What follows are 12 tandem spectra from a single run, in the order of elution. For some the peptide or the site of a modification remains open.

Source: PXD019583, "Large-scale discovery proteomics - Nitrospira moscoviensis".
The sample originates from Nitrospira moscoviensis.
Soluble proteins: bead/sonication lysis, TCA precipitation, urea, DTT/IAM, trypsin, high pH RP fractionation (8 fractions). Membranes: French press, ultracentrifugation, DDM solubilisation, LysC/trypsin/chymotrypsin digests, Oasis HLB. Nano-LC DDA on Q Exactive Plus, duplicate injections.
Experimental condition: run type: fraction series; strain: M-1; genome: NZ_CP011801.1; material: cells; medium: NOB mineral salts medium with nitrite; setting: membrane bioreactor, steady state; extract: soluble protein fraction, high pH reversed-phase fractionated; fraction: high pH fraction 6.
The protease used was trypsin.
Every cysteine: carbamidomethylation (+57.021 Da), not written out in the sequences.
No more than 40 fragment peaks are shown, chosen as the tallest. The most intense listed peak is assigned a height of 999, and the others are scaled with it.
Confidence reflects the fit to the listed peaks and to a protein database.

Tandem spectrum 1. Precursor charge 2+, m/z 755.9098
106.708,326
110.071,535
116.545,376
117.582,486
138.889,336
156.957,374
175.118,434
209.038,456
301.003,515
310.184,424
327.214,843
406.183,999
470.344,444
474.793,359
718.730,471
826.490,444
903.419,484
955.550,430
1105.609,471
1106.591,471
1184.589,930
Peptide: IGRPLAPLTADCAR, probability 90%
Cleavages seen: 4 of 13 | Neutral mass: 1509.805 Da | Order taken from the database: I1-R3, P4-A6, P7-D11, C12-A13
Peak labels:
y1	175.118
b3-NH3	310.184
b3	327.214
y3	406.183
y8	903.419
b11	1105.609
y11	1184.589

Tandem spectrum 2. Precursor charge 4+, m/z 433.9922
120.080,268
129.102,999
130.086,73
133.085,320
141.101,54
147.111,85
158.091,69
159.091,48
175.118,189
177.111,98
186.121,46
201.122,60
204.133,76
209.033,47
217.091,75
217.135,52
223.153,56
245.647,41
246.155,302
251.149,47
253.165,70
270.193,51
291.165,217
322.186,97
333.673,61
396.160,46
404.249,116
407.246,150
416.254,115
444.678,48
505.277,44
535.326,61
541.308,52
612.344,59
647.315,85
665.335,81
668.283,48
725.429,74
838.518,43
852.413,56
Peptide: VKLDNGHMILAHISGK, probability 99%
Cleavages seen: 8 of 15 | Neutral mass: 1731.940 Da | Order taken from the database: V1-M8
Peak labels:
y1-H2O	129.102
y1-NH3	130.086
y1	147.111
y2-H2O	186.121
y2	204.133
y3	291.165
y4	404.249
y5	541.308
y6	612.344
y7	725.429
y8	838.518

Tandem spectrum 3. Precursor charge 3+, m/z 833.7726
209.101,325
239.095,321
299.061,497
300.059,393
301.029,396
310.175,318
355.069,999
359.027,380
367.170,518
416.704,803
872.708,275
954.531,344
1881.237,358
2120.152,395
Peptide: HASTHAAGVVISEGPLTDHVPLYK, probability 60%; or other, probability 40%
Neutral mass: 2498.296 Da
Peak labels:
b2	209.101
y2	310.175
b8++	367.170
b9++	416.704

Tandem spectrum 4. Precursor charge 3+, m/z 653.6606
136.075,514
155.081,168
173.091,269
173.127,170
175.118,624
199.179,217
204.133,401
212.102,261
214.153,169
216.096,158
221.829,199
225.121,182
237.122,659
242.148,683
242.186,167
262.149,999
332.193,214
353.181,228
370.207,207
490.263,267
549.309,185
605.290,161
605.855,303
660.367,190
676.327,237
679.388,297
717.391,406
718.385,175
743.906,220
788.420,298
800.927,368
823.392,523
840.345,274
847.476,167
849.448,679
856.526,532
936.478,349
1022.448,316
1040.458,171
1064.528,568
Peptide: EAMGGFHGALSLAGSQLQGK, probability 90%
Cleavages seen: 5 of 19 | Neutral mass: 1957.960 Da | Order taken from the database: E1-L12, S15-L17, G19-K20
Peak labels:
a2	173.091
y2	204.133
y3	332.193
y6	660.367
y7	717.391
y8	788.420
b9-H2O	840.345
b11-H2O	1040.458

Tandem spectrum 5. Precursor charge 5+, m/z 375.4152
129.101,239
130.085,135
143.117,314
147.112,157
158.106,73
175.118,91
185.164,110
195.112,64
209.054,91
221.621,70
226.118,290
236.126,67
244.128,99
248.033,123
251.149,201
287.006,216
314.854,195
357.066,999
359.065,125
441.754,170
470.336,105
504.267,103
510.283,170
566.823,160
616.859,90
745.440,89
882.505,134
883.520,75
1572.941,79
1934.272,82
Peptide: GSVVEGIVLHHLKDLEK, probability 90%
Cleavages seen: 7 of 16 | Neutral mass: 1872.040 Da | Order taken from the database: G1-V3, V4-V8, L12-K13, D14-E16
Peak labels:
y1-H2O	129.101
y1-NH3	130.085
y1	147.112
b3-H2O	226.118
b3	244.128
y7++	441.754
y4	504.267
y8++	510.283
y9++	566.823
y6	745.440
y7	882.505

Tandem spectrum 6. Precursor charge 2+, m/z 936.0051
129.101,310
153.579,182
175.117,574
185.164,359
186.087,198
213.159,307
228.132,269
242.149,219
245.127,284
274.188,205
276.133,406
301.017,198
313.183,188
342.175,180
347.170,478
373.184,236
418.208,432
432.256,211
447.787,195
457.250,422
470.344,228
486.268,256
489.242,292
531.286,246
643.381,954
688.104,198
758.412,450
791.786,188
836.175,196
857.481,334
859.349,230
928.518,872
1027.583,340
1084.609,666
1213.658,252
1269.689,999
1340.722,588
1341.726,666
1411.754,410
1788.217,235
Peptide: AAIGFAAGQGVAVDQLQVR, probability 99%
Cleavages seen: 12 of 18 | Neutral mass: 1869.996 Da | Order taken from the database: A1-G4, G8-Q9, Q15-Q17
Peak labels:
y1	175.117
int. GQ	186.087
int. QV	228.132
int. QL	242.149
y2	274.188
int. GFA	276.133
b4	313.183
int. GQGV	342.175
int. GFAA	347.170
b6	531.286
y5	643.381
y6	758.412
y7	857.481
y8	928.518
y9	1027.583
y10	1084.609
y12	1269.689
y13	1340.722
y13 iso1	1341.726
y14	1411.754

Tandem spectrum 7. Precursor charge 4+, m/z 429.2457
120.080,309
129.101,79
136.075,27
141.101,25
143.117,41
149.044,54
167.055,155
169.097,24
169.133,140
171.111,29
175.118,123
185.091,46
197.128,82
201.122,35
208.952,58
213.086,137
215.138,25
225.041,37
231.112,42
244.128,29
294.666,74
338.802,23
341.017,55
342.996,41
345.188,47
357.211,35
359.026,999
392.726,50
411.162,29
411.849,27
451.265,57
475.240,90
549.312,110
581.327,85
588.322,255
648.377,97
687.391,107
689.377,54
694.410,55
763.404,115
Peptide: ELLKDLFAPVLYHR, probability 90%
Cleavages seen: 5 of 13 | Neutral mass: 1712.954 Da | Order taken from the database: E1-A8, Y12-H13
Peak labels:
Imm-F	120.080
Imm-Y	136.075
y1	175.118
a2	215.138
y4++	294.666
int. LKD	357.211
y6++	392.726
y3	475.240
b5-H2O	581.327
y4	588.322
y5	687.391
b6-H2O	694.410

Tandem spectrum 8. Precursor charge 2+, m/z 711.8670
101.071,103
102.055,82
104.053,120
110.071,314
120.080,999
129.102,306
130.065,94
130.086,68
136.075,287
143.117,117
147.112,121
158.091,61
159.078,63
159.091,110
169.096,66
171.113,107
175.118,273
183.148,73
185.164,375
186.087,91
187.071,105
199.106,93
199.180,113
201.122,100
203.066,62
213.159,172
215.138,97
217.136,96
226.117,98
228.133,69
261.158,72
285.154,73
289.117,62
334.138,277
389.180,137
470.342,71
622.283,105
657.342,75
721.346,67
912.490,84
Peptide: DAFIAALVAM(ox)GAEK, probability 90%
Cleavages seen: 5 of 13 | Neutral mass: 1421.719 Da | Order taken from the database: D1-A2, I4-L7, A9-E13
Peak labels:
Imm-E	102.055
Imm-M	104.053
Imm-F	120.080
y1-H2O	129.102
y1-NH3	130.086
y1	147.112
a2	159.078
b2	187.071
b3	334.138
y6	622.283
y7	721.346

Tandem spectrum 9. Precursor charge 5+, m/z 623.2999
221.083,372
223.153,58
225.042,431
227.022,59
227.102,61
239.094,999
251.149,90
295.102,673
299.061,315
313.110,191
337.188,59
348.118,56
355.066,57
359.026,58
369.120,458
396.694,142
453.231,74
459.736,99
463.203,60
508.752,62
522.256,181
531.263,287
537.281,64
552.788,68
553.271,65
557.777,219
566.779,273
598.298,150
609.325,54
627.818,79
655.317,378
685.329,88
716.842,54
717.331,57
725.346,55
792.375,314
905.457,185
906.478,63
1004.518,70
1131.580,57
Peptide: QSFESSLAHLHTEYLDSYVLHGPYYR, probability 90%
Cleavages seen: 7 of 25 | Neutral mass: 3111.463 Da | Order taken from the database: Q1-L15, S17-Y18, P23-R26
Peak labels:
y6++	396.694
y7++	453.231
y4	598.298
y10++	627.818
y5	655.317
y11++	685.329
b13-H2O++	725.346
y6	792.375
y7	905.457
y8	1004.518

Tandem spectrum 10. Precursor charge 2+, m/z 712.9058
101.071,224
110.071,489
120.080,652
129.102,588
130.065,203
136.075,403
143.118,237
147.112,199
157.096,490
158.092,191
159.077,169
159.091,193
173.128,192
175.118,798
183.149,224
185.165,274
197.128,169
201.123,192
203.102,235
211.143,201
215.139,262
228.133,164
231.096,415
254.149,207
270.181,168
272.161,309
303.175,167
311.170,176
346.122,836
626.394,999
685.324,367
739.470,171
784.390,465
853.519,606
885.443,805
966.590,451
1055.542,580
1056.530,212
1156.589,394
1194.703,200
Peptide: TEDLLNIPIIGAR, probability 99%
Cleavages seen: 7 of 12 | Neutral mass: 1423.797 Da | Order taken from the database: T1-E2, P8-I10, G11-A12
Peak labels:
y1-NH3	158.092
y1	175.118
a2	203.102
b2	231.096
y3	303.175
b3	346.122
y6	626.394
y7	739.470
y8	853.519
y11	1194.703
Likely co-fragmented peptide: VGLTGLTVAEYFR/2 at m/z 713.38, with b2 157.096, b3 270.181, y5 685.324, y6 784.390, y7 885.443, y9 1055.542, y10 1156.589

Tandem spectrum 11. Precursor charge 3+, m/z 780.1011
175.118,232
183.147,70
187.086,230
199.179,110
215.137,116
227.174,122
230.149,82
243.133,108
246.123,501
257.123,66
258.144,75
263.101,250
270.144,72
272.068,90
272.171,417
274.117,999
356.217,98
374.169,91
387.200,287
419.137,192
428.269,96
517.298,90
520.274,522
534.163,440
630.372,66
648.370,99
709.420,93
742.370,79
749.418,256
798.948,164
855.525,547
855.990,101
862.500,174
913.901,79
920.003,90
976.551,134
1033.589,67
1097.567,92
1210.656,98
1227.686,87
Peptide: SWLLELGAGALKEDPKLEQLK, probability 90%
Cleavages seen: 8 of 20 | Neutral mass: 2337.281 Da | Order taken from the database: S1-W2, E5-L6, G7-L11, K12-D14, P15-K16, E18-K21
Peak labels:
int. LL-CO	199.179
int. LE-CO	215.137
int. LL	227.174
int. KE-CO	230.149
int. LE	243.133
a2	246.123
int. GAGA	257.123
int. KE	258.144
b2	274.117
int. LLE	356.217
b3	387.200
y7++	428.269
y4	517.298
y5	630.372
int. PKLEQL	709.420
y15++	798.948
y7	855.525
y17++	920.003
y18++	976.551
y10-NH3	1210.656
y10	1227.686

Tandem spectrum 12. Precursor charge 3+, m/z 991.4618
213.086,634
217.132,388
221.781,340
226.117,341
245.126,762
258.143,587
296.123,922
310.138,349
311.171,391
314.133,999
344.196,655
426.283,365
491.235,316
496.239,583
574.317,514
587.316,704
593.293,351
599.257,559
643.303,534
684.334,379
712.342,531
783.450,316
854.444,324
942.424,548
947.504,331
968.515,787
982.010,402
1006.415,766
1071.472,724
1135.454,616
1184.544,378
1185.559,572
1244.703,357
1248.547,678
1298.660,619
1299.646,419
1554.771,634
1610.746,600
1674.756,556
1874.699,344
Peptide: DKPFVPVNCGALPDTLLESEM(ox)FGYEK, probability 90%
Cleavages seen: 9 of 25 | Neutral mass: 2971.364 Da | Order taken from the database: D1-V5, P6-V7, N8-A11, P13-L16, S19-M21, G23-K26
Peak labels:
b2-H2O	226.117
y2-H2O	258.143
int. PDT-H2O	296.123
int. PVN	311.171
int. PDT	314.133
int. PFV	344.196
y4	496.239
b5	587.316
b11++	593.293
int. PVNCGA	599.257
y5	643.303
b7	783.450
y8	1006.415
y9	1135.454
y21-H2O++	1184.544
b11	1185.559
y10	1248.547
b12	1298.660
y14-CH4SO	1610.746
y14	1674.756